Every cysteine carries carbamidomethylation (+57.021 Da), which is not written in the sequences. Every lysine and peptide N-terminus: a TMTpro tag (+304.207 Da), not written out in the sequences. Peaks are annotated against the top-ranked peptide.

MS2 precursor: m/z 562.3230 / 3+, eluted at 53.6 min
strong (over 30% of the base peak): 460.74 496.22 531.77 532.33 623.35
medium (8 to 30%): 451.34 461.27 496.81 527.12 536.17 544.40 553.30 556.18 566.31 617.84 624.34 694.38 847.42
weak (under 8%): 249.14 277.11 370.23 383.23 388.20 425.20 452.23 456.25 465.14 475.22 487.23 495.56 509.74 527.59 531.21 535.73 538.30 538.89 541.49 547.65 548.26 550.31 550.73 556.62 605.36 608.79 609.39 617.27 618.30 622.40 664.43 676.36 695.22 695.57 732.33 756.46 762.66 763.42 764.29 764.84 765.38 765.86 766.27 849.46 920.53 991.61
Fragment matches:
- 383.23: y(5)++
- 425.20: b(5)++
- 451.34: y(1)+
- 452.23: y(1)+ M+1
- 460.74: b(6)++
- 496.22: b(7)++
- 531.77: b(8)++
- 566.31: y(2)+
- 605.36: y(3)-H2O+
- 617.84: b(10)++
- 623.35: y(3)+
- 624.34: y(3)+ M+1
- 664.43: b(3)+
- 694.38: y(4)+
- 695.22: y(4)+ M+1
- 765.38: y(5)+
- 849.46: b(5)+
- 920.53: b(6)+
- 991.61: b(7)+
Top candidate: LVM(ox)GQAAAGDK
Est. probability: 99%
Modified residues: oxidation on M3
Theoretical neutral mass: 1683.9475 Da
Precursor error: -0.2 ppm
Matched intensity: 60%
Bond coverage: 7 of 10
Protein's organism: Streptomyces formicae
Measured neutral mass: 1683.947 Da
Order not fixed by the main ion series: L1-M3, G4-Q5

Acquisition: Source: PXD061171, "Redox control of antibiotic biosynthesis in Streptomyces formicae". Origin (species): Streptomyces formicae. Enzymatic digestion was performed using trypsin. Instrument: Orbitrap Eclipse, CID. Fragments were measured at unit resolution, so match them within 0.5 m/z.